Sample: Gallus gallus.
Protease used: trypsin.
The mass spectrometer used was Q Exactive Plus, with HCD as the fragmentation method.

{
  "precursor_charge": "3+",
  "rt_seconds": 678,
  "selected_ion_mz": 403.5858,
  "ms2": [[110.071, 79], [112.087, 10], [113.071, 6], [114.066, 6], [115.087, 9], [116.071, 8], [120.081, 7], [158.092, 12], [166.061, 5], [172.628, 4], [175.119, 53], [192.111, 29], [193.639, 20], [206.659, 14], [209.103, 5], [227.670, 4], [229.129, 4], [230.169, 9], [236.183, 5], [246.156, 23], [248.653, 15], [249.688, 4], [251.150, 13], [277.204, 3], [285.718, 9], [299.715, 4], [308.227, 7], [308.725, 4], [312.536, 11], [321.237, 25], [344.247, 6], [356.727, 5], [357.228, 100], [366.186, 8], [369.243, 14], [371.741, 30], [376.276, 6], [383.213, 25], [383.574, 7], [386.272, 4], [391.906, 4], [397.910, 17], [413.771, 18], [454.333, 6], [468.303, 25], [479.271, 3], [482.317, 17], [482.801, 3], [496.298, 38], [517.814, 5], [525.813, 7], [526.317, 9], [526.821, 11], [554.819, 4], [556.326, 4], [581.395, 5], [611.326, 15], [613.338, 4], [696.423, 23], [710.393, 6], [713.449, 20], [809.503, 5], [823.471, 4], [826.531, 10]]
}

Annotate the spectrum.
175.12 [y1 +R]; 246.16 [y2 +A]; 383.21 [y3 +H]; 192.11 [y3++]; 496.30 [y4 +L]; 248.65 [y4++]; 611.33 [y5 +D]; 710.39 [y6 +V]; 823.47 [y7 +I]; 386.27 [b1 +(tmt)-R]; 193.64 [b1++]; 299.72 [b3++ +IV]; 713.45 [b4 +D]; 357.23 [b4++]; 826.53 [b5 +L]; 413.77 [b5++]; 517.81 [b7++ +HA]; 158.09 [y1-NH3]; 229.13 [y2-NH3]; 366.19 [y3-NH3]; 479.27 [y4-NH3]; 581.40 [b3-NH3]; 696.42 [b4-NH3]; 809.50 [b5-NH3]; 397.91 [precursor-NH3+++]; 209.10 [internal HA]; 251.15 [internal LH]; 110.07 [immonium H]; 112.09 [immonium R-NH3]; 230.17 [tag ion]

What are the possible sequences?
(tmt)-RIVDLHAR [0.99]

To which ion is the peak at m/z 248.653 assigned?
At m/z 248.653 the ion is y4++, which denotes the last 4 residues (LHAR), charge 2+.

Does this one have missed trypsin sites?
1, located after R1.

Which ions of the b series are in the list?
b1, b3, b4, b5 and b7.

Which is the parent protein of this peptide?
DNA replication licensing factor MCM6 (RCJMB04_11p11, Q5ZKB2), residues 552 to 559; the same sequence is also encoded elsewhere (other genes: 2).